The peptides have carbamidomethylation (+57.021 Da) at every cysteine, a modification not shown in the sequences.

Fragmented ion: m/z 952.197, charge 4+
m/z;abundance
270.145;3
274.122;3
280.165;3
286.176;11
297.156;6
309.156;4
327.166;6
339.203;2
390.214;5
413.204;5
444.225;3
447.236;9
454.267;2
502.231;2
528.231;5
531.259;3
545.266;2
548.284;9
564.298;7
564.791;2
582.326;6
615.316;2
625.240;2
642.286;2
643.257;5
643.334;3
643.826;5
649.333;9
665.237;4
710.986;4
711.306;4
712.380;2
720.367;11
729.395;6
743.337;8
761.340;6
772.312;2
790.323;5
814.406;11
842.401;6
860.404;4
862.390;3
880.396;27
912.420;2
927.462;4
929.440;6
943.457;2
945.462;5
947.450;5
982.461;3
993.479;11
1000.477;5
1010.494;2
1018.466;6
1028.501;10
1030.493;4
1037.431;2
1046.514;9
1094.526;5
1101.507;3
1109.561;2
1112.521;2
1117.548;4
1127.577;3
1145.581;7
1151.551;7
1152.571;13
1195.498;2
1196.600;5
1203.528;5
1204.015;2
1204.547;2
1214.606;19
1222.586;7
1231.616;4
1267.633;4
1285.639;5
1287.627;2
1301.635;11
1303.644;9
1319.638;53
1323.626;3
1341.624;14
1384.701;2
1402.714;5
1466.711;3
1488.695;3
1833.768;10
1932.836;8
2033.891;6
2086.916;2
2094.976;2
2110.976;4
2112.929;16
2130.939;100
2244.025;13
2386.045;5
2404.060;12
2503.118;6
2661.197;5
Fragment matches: 390.214 y3 | 447.236 y4 | 548.284 y5 | 649.333 y6 | 720.367 y7 | 880.396 y8 | 993.479 y9 | 1094.526 y10 | 1151.551 y11 | 1222.586 y12 | 1319.638 y13 | 1466.711 y14 | 1833.768 y17 | 1932.836 y18 | 2033.891 y19 | 2130.939 y20 | 2244.025 y21 | 2404.060 y22 | 2503.118 y23 | 2661.197 y25 | 286.176 b3 | 454.267 b5 | 582.326 b6 | 729.395 b7 | 945.462 b9 | 1046.514 b10 | 1145.581 b11 | 1303.644 b13 | 1402.714 b14 | 531.259 y5-NH3 | 862.390 y8-H2O | 1301.635 y13-H2O | 2112.929 y20-H2O | 2386.045 y22-H2O | 927.462 b9-H2O | 1028.501 b10-H2O | 1127.577 b11-H2O | 1214.606 b12-H2O | 1285.639 b13-H2O | 1384.701 b14-H2O | 270.145 ATP internal | 274.122 CL internal | 297.156 PAQ internal | 327.166 PAGT internal | 413.204 PTVD internal | 444.225 PAQF internal | 665.237 PTVDD[+21.9819]D internal
Peptide call: LATPAQFSETVSAVCLPTVDDDFPAGTLCATTGWGK with a sodium ion in place of a proton (+21.982 Da); the site is not settled - 90%
Source protein: Chymotrypsinogen B (Ctrb1, Q9CR35)
Residues: 126-161

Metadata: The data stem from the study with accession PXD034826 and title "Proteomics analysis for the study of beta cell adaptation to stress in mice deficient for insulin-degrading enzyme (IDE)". Species of origin: Mus musculus. Conditions of this sample: strain: NOD; material: pancreatic islets. Proteins were digested with trypsin. Acquisition instrument: timsTOF. Fragment m/z values are singly charged equivalents where a charge could be assigned, and as recorded otherwise.